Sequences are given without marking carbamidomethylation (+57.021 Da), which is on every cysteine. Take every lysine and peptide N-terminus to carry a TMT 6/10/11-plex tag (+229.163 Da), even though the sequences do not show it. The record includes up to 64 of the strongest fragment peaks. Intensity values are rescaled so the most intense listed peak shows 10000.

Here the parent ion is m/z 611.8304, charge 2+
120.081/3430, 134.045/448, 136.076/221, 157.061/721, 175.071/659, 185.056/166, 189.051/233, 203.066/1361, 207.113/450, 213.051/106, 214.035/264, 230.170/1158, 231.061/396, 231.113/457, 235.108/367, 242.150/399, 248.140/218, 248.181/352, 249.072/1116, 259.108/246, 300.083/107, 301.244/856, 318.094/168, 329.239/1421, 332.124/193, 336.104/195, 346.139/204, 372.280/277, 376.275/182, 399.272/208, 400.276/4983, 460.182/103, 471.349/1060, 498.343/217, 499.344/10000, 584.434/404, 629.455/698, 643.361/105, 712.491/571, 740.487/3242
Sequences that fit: {"VAVIQFSDD": "99%"}
Chemical formula: C52[13C]4H88N11[15N]O18 | Monoisotopic mass: 1221.6444 Da | Mass error: +1.5 ppm | Explained intensity: 86% | Backbone bonds with an ion: 7 of 8 | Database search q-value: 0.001 | From protein: Collagen alpha-3(VI) chain (COL6A3, P12111) | Organism: Homo sapiens | Neutral mass: 1221.646 Da | Cleavage: one end was not made by the enzyme | Order not shown by the fragments: I4-Q5
Peak identities: y1 +D = 134.045, y2 +D = 249.072, y3 +S = 336.104, b1 +V = 329.239, b2 +A = 400.276, b3 +V = 499.344, b5 +IQ = 740.487, y2-H2O = 231.061, y3-H2O = 318.094, a1 = 301.244, a2 = 372.280, a3 = 471.349, a5 = 712.491, internal SD-CO = 175.071, internal SD-H2O = 185.056, internal SD = 203.066, internal FS-CO = 207.113, internal FS = 235.108, internal IQ = 242.150, imm F = 120.081, whole tag = 230.170

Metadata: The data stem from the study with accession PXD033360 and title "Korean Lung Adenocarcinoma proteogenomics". The sample derives from Homo sapiens. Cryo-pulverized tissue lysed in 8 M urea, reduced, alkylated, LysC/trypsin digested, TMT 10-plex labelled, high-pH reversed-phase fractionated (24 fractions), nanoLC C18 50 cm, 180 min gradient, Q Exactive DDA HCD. Sample details: material: lung tissue; clinical group: never-smoker lung adenocarcinoma without EGFR or ALK alteration; extract: tryptic peptides, high-pH reversed-phase fraction, global proteome; fraction: 18. The peptides come from proteins digested with trypsin. Fragmentation by HCD; spectra measured on Q Exactive.